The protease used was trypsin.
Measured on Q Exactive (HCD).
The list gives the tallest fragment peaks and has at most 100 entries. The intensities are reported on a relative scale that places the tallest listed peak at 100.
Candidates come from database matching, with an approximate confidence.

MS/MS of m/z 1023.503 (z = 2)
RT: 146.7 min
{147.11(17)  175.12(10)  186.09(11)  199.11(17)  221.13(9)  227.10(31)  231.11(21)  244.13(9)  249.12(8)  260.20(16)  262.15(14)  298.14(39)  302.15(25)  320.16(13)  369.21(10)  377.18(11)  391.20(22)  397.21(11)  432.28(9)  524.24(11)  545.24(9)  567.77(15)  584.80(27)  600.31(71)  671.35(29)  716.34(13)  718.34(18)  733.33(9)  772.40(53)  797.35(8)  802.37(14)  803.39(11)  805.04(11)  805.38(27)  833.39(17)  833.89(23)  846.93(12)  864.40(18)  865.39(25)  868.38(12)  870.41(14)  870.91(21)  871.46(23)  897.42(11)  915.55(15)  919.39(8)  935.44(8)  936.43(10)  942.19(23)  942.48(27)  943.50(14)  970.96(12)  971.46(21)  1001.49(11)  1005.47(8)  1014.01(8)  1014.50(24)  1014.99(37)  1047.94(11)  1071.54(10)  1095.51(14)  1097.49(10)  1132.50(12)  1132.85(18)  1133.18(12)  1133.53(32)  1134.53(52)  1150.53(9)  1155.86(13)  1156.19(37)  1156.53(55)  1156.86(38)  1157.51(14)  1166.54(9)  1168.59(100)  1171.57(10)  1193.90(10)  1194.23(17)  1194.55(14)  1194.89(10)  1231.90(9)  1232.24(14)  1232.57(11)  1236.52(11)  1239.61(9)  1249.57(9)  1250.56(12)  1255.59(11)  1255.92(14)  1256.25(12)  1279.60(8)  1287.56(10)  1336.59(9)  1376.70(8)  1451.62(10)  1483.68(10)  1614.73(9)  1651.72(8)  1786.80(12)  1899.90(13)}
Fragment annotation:
y1	147.11
y2	260.20
y4	432.28
b5-H2O	524.24
y15^2+	846.93
y8	915.55
prec-H2O^2+	1014.50
prec-NH3^2+	1014.99
b11	1287.56
y12	1376.70
b13	1483.68
b14	1614.73
b16	1786.80
b17	1899.90
Assignment: [-17.0265]-QIESTQMNTDRPVMTALK [90%]
Modifications: cyclisation to pyroglutamate on the N-terminus | Chemical formula: C85H144N24O30S2 | Calculated mass: 2044.9922 Da | Explained intensity: 12% | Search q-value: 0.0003